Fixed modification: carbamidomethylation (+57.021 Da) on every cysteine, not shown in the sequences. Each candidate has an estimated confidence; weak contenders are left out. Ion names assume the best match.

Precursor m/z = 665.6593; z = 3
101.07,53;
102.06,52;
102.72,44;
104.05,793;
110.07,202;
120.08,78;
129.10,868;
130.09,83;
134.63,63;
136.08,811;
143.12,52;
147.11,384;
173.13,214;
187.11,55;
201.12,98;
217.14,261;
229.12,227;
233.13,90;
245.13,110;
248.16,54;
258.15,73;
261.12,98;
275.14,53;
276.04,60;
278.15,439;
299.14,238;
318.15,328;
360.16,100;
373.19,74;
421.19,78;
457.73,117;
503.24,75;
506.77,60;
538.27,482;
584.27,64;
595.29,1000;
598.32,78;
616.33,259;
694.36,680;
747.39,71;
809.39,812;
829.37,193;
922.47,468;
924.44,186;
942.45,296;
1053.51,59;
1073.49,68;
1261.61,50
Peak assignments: 147.11 is y1, 278.15 is y2, 538.27 is y4, 595.29 is y5, 694.36 is y6, 809.39 is y7, 922.47 is y8, 1053.51 is y9, 584.27 is b4, 829.37 is b7, 942.45 is b8, 1073.49 is b9, 129.10 is y1-H2O, 130.09 is y1-NH3, 261.12 is y2-NH3, 924.44 is b8-H2O, 299.14 is a2, 201.12 is LD-CO internal, 217.14 is LM-CO internal, 229.12 is LD internal, 245.13 is LM internal, 258.15 is KE internal, 318.15 is GPY internal, 360.16 is MLD internal, 102.06 is Imm-E, 104.05 is Imm-M, 136.08 is Imm-Y
Rank 1: YYKETSGLMLDVGPYMK, probability 99%
Chemical formula: C91H139N19O27S2
Monoisotopic mass: 1993.9529 Da
Intensity explained: 83%
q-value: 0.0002
Protein's organism: Homo sapiens

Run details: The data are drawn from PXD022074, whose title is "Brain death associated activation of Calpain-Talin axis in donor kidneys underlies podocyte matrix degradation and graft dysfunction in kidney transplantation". Species: Homo sapiens. The digestion used trypsin. The experiment used Q Exactive HF as its mass spectrometer.